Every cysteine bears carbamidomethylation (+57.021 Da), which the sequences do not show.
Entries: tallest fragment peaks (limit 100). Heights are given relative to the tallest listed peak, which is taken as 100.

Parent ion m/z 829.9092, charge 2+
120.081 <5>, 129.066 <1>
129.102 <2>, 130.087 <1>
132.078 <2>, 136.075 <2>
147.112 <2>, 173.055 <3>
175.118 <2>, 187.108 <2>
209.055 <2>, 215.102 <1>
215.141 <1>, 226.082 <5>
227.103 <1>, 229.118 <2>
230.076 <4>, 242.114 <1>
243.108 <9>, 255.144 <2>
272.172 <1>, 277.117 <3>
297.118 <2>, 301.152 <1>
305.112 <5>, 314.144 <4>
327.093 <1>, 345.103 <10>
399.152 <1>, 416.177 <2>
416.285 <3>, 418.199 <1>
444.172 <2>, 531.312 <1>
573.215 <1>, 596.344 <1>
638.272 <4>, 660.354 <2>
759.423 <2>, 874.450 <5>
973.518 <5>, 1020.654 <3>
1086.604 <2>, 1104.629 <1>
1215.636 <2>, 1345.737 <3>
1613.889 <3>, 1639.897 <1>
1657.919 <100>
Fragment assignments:
ion	m/z
y(1) +K	147.112
y(4) +GIV	416.285
y(5) +D	531.312
y(6) +E	660.354
y(7) +V	759.423
y(8) +D	874.450
y(9) +V	973.518
y(10) +L	1086.604
y(11) +E	1215.636
b(2) +DG	173.055
b(3) +G	230.076
b(4) +D	345.103
b(5) +V	444.172
b(6) +E	573.215
y(1)-H2O	129.102
y(1)-NH3	130.087
b(4)-H2O	327.093
a(5)	416.177
Peptide matches: {"DGGDVELVDVEDGIVK": "99%"}
Molecular formula: C70H115N17O29; Error: -0.5 ppm; Intensity explained: 23%; Measured neutral mass: 1657.804 Da

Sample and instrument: Digestion was done with trypsin. Spectra from Q Exactive. Charge deconvolution was applied to those fragments whose charge was readable.